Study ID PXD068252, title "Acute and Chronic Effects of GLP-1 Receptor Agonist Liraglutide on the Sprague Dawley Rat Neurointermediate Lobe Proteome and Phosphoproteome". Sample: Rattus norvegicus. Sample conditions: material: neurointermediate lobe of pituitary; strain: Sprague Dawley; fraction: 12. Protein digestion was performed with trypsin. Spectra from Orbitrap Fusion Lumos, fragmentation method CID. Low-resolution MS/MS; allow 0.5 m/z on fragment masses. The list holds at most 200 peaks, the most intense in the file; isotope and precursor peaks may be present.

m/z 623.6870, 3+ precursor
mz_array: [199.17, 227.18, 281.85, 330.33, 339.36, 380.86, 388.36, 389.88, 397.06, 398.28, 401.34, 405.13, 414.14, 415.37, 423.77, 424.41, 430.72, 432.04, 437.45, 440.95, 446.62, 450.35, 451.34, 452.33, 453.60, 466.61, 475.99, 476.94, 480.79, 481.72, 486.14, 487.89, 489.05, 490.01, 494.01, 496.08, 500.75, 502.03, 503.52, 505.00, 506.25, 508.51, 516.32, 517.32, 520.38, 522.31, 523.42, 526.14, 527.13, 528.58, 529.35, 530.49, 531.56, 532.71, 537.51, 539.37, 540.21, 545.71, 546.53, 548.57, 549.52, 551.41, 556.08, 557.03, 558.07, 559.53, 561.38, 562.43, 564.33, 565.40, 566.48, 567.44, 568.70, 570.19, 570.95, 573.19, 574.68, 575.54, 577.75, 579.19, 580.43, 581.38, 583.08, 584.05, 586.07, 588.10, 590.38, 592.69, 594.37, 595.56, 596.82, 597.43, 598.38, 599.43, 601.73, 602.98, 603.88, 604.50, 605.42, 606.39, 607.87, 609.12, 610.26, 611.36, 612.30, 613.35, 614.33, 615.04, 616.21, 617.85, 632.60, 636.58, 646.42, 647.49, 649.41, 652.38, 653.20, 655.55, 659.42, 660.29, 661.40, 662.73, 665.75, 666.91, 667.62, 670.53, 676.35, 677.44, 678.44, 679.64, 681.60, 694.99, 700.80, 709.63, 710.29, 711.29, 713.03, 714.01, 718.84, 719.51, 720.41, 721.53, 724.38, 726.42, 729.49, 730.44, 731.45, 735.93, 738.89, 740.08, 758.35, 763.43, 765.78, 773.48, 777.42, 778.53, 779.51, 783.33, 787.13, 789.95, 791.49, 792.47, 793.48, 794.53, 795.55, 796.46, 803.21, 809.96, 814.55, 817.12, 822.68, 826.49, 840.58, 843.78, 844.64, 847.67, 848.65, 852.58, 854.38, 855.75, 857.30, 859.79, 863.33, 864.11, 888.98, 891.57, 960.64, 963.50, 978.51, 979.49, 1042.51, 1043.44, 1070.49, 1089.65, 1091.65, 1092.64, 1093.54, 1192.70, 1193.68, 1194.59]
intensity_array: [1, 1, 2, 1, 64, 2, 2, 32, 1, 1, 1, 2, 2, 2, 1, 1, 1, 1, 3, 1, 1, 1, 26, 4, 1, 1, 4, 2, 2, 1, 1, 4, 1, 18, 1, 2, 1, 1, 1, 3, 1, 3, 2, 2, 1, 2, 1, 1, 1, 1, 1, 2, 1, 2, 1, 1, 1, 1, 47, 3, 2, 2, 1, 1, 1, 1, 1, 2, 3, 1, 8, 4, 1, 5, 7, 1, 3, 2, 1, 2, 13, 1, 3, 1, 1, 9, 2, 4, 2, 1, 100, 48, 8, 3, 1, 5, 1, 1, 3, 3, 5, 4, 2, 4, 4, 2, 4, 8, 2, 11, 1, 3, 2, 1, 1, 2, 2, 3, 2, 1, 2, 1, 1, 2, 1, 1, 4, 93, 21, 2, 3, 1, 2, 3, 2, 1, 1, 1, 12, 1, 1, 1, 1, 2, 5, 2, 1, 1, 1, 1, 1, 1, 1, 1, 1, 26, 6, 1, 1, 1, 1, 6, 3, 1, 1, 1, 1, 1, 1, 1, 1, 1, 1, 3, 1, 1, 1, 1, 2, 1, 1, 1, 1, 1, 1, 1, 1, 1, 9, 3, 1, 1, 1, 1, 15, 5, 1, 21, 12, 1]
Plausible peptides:
1. (tmtpro)-MLQDWITPEK(tmtpro) (confidence 99%)
PTMs: a TMTpro tag on the N-terminus and a TMTpro tag on K10 | Error: +1.5 ppm | Explained intensity: 56% | Bond coverage: 5 of 9 | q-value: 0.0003
Assignments:
451.34: y1
580.43: y2
778.53: y4
389.88: y4²⁺
792.47: b4
978.51: b5
490.01: b5²⁺
1091.65: b6
546.53: b6²⁺
562.43: y2-H2O
339.36: y3²⁺ or b3²⁺
588.10: b7-H2O²⁺ or y7-H2O²⁺
596.82: b7²⁺ or y7²⁺
677.44: y3 or b3
1192.70: y7 or b7
617.85: p-H2O³⁺
452.33: y1 iso1
581.38: y2 iso1
779.51: y4 iso1
793.48: b4 iso1
979.49: b5 iso1
1092.64: b6 iso1